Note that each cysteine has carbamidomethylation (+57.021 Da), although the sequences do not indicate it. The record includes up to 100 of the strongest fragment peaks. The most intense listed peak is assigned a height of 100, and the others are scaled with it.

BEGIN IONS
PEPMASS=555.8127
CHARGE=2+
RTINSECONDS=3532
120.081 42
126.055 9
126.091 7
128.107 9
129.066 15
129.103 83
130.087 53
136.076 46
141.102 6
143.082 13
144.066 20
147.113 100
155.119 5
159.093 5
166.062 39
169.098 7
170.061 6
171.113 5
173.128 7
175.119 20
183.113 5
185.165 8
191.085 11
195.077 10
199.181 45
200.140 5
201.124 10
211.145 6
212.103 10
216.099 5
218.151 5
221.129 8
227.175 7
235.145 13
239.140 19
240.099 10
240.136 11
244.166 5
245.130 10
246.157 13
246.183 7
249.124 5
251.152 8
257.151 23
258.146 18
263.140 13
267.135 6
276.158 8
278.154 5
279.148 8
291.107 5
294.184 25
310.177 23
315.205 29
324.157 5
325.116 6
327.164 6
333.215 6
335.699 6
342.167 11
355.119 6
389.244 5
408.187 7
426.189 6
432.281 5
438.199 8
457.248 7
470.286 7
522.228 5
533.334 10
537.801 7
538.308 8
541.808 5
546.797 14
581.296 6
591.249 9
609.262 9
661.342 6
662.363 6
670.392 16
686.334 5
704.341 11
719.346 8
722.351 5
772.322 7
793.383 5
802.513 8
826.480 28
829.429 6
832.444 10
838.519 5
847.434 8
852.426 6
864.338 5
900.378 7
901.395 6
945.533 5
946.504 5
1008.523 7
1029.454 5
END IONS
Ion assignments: y1-H2O (129.103), y1-NH3 (130.087), a1 (144.066), y1 (147.113), y2 (246.183), a2 (257.151), b2-H2O (267.135), y3-H2O (315.205), b3-H2O (324.157), y3 (333.215), y6++ (335.699), b3 (342.167), y4 (432.281), y9++ (470.286), y5 (533.334), y6 (670.392), y8 (826.480), b8-H2O (847.434), b9-H2O (946.504)
Top hit: [Acetyl]-ELGVHTVSVK, probability 0.80

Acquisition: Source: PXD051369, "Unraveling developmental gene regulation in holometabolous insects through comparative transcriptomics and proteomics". Sampled organism(s): Bombyx mori. Conditions of this sample: material: whole animal; time: pupa, day 3 post-pupation; stage: pupa. The protease used was trypsin. Recorded with HCD fragmentation (instrument: Orbitrap Exploris 480).